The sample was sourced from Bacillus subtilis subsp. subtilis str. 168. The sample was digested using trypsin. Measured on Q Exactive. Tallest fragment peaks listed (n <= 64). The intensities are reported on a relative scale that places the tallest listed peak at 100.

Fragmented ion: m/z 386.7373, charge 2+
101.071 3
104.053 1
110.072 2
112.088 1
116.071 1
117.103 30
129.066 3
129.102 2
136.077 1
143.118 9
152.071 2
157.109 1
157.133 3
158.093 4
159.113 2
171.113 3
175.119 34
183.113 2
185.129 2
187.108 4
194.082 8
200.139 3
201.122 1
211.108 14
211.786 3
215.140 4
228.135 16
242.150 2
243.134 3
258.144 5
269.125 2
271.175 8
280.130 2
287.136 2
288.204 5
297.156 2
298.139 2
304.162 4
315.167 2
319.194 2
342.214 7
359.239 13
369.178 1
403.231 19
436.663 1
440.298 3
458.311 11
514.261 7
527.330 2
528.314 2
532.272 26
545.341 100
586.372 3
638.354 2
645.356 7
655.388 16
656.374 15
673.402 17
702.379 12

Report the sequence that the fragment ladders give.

A neutral mass of 771.460 Da follows from the precursor at m/z 386.7373 with charge 2+.

The y ions, taken from the C-terminus, build up from water plus a proton (19.018):
y1 175.119: +156.101 = R
y2 288.204: +113.085 = L/I
y3 359.239: +71.035 = A
y4 458.311: +99.072 = V
y5 545.341: +87.030 = S
y6 673.402: +128.061 = Q
MH+ - last y ion: 99.07 = V

b ladder from the N-terminus, baseline proton = 1.007:
b2 228.135: +227.128 = a gap that could be A + R, or L/I + N, or Q + V
b3 315.167: +87.032 = S

The assignment is VQSVALR, and calculation gives its mass as 771.460 Da. The mass differences alone cannot distinguish L from I.

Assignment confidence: 0.99
Ions assigned: 101.071 [Q immonium], 112.088 [R-NH3 immonium], 143.118 [internal-VA-CO], 157.109 [y1-H2O], 157.133 [internal-AL-CO], 158.093 [y1-NH3], 159.113 [internal-SV-CO], 171.113 [internal-VA], 175.119 [y1], 185.129 [internal-AL], 187.108 [internal-SV], 200.139 [a2], 211.108 [b2-NH3], 228.135 [b2], 258.144 [internal-SVA], 271.175 [y2-NH3], 288.204 [y2], 297.156 [b3-H2O], 298.139 [b3-NH3], 315.167 [b3], 342.214 [y3-NH3], 359.239 [y3], 440.298 [y4-H2O], 458.311 [y4], 527.330 [y5-H2O], 528.314 [y5-NH3], 545.341 [y5], 655.388 [y6-H2O], 656.374 [y6-NH3], 673.402 [y6]